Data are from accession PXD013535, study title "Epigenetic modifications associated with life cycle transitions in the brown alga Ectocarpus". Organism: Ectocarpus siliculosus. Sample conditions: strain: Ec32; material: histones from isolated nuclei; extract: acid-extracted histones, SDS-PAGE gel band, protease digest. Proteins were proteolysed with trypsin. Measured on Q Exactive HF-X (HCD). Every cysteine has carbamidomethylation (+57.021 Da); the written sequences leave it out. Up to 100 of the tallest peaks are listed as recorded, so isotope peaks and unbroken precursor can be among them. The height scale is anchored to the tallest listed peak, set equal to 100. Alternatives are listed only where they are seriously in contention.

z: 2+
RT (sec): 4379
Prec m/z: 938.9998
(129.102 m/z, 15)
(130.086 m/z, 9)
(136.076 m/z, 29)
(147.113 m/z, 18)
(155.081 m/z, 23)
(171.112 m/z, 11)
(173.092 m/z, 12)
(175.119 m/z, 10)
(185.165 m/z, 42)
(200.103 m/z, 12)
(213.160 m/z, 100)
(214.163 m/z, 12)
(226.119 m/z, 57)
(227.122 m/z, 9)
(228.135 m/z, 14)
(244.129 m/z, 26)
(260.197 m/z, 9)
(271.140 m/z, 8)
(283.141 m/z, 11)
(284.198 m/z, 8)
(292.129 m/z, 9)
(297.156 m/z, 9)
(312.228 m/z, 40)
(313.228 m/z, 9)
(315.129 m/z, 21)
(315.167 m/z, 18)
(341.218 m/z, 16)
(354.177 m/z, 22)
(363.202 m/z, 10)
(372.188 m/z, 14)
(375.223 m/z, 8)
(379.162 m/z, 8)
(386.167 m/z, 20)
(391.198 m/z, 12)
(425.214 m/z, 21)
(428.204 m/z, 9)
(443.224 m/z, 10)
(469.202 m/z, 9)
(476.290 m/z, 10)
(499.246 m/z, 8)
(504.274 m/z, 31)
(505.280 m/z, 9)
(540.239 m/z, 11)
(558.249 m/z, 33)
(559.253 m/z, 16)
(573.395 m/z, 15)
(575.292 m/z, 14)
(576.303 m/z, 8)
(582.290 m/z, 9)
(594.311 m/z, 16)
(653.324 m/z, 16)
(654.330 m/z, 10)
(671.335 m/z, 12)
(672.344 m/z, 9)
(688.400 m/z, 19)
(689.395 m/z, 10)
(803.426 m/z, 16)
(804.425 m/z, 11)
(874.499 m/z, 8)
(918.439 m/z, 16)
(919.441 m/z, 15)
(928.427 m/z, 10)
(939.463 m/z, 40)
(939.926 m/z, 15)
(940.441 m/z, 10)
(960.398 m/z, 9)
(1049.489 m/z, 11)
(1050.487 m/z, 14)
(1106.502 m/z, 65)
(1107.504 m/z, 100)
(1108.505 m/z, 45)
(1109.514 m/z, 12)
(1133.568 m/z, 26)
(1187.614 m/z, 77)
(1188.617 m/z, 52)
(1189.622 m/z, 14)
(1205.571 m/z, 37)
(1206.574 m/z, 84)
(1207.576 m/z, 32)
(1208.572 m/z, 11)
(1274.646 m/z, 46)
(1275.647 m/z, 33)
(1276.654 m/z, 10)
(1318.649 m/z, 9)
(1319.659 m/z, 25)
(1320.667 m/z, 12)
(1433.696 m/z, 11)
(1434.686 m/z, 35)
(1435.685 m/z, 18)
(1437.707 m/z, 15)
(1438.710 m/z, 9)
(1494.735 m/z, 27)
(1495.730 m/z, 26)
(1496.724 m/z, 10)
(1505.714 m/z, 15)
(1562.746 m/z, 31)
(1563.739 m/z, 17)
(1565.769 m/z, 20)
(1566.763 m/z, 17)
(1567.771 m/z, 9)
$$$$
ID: VLVAGYSPSEADDSLIIK
Probability: 99%
PTMs: none | Monoisotopic mass: 1875.9830 Da | Precursor mass error: +1.1 ppm | Intensity explained: 36% | Cleavages seen: 9 of 17 | From protein: Soluble NSF Attachment Protein (SNAP) Receptor (SNARE), Vesicle-associated membrane protein (SNR6, D8LQ56) | Protein positions: 17-34 | Protein's organism: Ectocarpus siliculosus | Precursor neutral mass: 1875.985 Da | Residues the ladder does not order: V1-L2, P8-D13, S14-I16
Interpreted peaks:
ion	m/z
y1	147.113
y2	260.197
y5	573.395
y11	1187.614
y11^2	594.311
y12	1274.646
y13	1437.707
y14	1494.735
y15	1565.769
b2	213.160
b3	312.228
y1-H2O	129.102
y1-NH3	130.086
a2	185.165
int VAG	228.135
int LVA	284.198
int AGY	292.129
int LVAG	341.218
int AGYS	379.162
int VAGY	391.198
imm. Y	136.076
b2 M+1	214.163
b3 M+1	313.228
y11 M+1	1188.617
y11 M+2	1189.622
y12 M+1	1275.647
y12 M+2	1276.654
y13 M+1	1438.710
y14 M+1	1495.730
y14 M+2	1496.724
y15 M+1	1566.763
y15 M+2	1567.771